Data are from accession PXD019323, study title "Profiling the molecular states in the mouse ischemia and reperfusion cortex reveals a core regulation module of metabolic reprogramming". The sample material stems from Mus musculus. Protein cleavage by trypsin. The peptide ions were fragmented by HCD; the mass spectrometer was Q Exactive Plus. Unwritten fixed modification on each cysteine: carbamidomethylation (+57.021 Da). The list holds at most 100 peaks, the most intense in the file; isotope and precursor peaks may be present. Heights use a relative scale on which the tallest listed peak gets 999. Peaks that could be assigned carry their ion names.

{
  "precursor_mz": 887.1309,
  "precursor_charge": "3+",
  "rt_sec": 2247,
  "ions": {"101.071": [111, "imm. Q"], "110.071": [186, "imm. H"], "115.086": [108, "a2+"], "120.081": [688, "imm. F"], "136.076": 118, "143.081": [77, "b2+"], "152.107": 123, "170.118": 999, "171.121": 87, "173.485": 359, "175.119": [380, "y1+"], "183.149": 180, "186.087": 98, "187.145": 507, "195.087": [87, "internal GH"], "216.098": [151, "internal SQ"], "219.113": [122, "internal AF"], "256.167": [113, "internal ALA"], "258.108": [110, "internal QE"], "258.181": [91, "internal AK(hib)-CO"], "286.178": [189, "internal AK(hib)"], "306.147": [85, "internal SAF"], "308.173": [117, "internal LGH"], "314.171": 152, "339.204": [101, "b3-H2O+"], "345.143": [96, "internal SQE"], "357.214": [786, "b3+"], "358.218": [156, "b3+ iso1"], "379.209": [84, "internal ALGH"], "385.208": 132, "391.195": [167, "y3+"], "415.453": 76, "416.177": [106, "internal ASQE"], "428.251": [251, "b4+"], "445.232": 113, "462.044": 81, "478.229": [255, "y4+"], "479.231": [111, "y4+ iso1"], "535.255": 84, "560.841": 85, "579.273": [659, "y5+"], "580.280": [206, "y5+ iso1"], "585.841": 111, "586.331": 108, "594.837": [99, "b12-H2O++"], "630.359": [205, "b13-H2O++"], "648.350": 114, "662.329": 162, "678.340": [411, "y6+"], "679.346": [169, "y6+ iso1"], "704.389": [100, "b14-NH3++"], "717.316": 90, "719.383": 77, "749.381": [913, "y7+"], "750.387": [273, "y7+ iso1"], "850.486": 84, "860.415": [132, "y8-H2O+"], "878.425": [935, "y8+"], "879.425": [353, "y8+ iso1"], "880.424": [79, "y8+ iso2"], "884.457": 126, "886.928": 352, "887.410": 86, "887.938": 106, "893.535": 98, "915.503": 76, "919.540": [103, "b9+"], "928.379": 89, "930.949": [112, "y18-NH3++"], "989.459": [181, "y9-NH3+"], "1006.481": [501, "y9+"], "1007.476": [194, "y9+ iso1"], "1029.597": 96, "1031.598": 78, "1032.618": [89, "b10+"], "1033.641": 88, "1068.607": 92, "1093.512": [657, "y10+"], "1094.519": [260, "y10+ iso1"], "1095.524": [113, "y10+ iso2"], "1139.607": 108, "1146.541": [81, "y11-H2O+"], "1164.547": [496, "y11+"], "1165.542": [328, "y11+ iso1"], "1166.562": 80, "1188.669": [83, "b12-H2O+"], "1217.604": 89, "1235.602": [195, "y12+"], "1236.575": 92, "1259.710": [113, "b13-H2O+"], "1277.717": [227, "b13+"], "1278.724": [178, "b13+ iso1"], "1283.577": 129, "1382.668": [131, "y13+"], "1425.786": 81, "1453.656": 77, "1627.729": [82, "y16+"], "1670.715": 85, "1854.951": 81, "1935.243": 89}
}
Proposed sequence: AAK(hib)ALALGHLSSAFAASQEAVTSSER (prob. 90%)
Modified residues: hydroxyisobutyrylation on K3 | Bonds covered: 17 of 25 | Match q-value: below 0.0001 | Protein match: GPI-anchor transamidase component PIGS (Pigs, Q6PD26) | Organism: Mus musculus